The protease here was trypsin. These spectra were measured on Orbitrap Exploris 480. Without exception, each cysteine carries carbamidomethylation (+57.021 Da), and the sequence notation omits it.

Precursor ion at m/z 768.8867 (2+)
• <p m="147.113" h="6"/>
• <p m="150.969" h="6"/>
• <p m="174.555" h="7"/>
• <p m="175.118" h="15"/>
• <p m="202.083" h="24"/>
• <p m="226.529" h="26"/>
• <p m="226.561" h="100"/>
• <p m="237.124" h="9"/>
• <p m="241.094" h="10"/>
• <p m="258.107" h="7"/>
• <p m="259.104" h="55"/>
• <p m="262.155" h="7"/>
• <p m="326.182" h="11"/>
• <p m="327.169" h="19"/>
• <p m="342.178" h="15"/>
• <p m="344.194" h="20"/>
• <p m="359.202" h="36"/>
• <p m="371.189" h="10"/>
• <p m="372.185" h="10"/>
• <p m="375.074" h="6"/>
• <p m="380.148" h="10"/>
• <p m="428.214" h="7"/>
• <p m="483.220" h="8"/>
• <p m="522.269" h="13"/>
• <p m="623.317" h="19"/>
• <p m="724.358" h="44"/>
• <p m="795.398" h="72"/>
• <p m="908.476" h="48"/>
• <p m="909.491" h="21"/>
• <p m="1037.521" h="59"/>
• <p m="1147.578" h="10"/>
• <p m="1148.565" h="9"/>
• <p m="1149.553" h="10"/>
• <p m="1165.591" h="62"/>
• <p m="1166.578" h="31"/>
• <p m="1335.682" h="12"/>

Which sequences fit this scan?
SNGLQELATTYPSR, probability 99%

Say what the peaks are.
175.118 (y1) | 202.083 (b2) | 241.094 (b3-H2O) | 258.107 (int. QE) | 259.104 (b3) | 262.155 (y2) | 342.178 (y3-NH3) | 344.194 (a4) | 359.202 (y3) | 371.189 (int. LQE) | 372.185 (b4) | 428.214 (int. GLQE) | 483.220 (b5-NH3) | 522.269 (y4) | 623.317 (y5) | 724.358 (y6) | 795.398 (y7) | 908.476 (y8) | 1037.521 (y9) | 1147.578 (y10-H2O) | 1148.565 (y10-NH3) | 1165.591 (y10) | 1335.682 (y12)

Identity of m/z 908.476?
The peak at m/z 908.476 is the ion y8, which here means the last 8 residues (LATTYPSR), charge 1+.

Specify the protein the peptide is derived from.
NAD-binding protein (FOMPIDRAFT_129975, S8DQK9, Fomitopsis schrenkii), residues 39 to 52.

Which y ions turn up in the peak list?
y1, y2, y3, y4, y5, y6, y7, y8, y9, y10 and y12.